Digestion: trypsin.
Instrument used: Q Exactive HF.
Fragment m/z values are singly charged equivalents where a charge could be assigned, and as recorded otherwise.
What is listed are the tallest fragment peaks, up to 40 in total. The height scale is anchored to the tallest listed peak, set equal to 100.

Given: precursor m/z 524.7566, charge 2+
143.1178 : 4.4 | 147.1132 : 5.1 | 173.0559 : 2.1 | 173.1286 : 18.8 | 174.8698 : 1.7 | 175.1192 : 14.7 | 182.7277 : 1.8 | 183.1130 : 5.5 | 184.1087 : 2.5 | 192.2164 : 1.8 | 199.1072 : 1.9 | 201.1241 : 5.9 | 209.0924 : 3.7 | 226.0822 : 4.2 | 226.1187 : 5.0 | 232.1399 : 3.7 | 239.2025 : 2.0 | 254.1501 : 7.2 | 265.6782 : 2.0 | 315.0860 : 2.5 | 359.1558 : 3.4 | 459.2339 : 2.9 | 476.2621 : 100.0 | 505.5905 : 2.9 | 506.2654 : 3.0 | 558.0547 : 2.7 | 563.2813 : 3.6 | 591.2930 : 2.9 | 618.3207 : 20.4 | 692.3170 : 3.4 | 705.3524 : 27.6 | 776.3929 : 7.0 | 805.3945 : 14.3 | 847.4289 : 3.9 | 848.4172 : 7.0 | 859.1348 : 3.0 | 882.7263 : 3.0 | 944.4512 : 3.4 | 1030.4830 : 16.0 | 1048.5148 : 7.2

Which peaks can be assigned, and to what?
175.12 is y1 +R; 476.26 is y4 +PGF; 591.29 is y5 +D; 805.39 is y7 +DV; 359.16 is b3 +DKD; 459.23 is y4-NH3; 226.12 is b2-H2O

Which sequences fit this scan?
DKDVDPGFR, confident

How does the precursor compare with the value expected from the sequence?
With a calculated m/z of 524.7565, the error comes to +0.1 ppm.